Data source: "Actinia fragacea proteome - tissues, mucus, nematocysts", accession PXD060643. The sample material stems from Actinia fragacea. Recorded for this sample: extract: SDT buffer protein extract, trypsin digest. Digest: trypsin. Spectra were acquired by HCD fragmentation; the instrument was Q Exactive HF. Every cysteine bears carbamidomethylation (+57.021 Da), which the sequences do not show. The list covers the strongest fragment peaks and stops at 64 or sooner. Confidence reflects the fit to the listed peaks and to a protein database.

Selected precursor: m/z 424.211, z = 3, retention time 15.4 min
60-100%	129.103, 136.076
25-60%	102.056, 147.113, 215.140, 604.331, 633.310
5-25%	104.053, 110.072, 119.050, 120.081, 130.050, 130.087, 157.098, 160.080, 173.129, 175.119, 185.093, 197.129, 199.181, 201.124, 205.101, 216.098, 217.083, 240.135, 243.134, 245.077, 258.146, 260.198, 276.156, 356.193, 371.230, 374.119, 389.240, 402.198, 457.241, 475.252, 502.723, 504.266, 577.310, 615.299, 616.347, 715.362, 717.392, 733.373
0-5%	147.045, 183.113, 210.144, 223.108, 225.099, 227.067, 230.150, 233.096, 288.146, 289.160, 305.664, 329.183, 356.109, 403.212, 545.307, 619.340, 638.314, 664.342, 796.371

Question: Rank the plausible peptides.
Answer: TKGTSYEDELK
Match probability: 99%

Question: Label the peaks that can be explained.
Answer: {"immonium Y": 136.076, "y1-H2O": 129.103, "y1": 147.113, "y5": 633.310, "immonium E": 102.056, "y4": 504.266, "y2": 260.198, "y1-NH3": 130.087, "y5-H2O": 615.299, "b5": 475.252, "y3": 389.240, "internal-EDE": 374.119, "y3-H2O": 371.230, "b5-H2O": 457.241, "internal-EDE-H2O": 356.109, "b2": 230.150, "b6": 638.314, "y6": 796.371}

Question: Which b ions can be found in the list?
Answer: b2, b5 and b6.

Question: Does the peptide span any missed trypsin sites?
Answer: The missed-cleavage count is 1, with no cut after K2.

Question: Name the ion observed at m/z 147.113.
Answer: You are looking at y1 at m/z 147.113, which corresponds to the last residue (K), charge 1+.